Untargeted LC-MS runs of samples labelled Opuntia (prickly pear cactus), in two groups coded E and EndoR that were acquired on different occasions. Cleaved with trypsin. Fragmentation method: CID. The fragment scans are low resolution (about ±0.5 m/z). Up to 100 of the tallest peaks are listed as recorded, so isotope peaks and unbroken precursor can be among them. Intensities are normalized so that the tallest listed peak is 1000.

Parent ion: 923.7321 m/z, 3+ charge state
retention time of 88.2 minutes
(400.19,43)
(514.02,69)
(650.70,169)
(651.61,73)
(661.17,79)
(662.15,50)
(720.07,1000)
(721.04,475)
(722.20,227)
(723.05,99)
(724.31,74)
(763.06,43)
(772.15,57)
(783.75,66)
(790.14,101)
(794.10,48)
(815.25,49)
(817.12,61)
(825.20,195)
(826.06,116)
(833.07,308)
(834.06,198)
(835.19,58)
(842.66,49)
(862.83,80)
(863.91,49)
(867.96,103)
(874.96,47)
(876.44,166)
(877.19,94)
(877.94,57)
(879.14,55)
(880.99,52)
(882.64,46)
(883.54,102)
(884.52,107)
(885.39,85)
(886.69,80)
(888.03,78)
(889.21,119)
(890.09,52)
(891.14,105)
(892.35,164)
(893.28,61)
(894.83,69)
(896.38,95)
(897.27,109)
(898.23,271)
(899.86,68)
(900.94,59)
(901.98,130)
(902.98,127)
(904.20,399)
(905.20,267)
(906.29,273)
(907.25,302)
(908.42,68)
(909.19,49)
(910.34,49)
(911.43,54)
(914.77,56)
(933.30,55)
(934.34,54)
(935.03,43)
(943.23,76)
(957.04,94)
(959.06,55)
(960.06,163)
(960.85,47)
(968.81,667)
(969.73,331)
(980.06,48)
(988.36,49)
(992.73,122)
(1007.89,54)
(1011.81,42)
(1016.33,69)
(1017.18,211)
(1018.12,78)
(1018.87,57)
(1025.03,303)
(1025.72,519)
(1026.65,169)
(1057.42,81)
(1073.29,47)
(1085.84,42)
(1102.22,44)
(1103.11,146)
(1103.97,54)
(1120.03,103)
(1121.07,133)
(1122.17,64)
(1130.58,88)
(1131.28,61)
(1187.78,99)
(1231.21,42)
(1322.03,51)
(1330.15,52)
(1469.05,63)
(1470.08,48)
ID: DQSSFNDYYSDM(ox)PWLALPFGDER
Assignment confidence: good
Modifications: oxidation on M12
Calculated mass: 2768.1701 Da
Precursor mass error: +1.6 ppm
Share of listed intensity explained: 45%
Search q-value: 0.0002
Order not fixed by the main ion series: D1-D7, S10-D11, P13-W14, P18-R23
Fragment ions: y6 = 720.07; y7 = 833.07; y8 = 904.20; y9 = 1017.18; y11²⁺ = 650.70; y12²⁺ = 724.31; y14²⁺ = 825.20; y15²⁺ = 907.25; y16²⁺ = 988.36; b7 = 794.10; b8 = 957.04; b9 = 1120.03; b14²⁺ = 876.44; b16²⁺ = 968.81; b17²⁺ = 1025.72; y7-H2O = 815.25; b9-NH3 or y18²⁺ = 1103.11; y6 M+1 = 721.04; y7 M+1 = 834.06; y8 M+1 = 905.20; y9 M+1 = 1018.12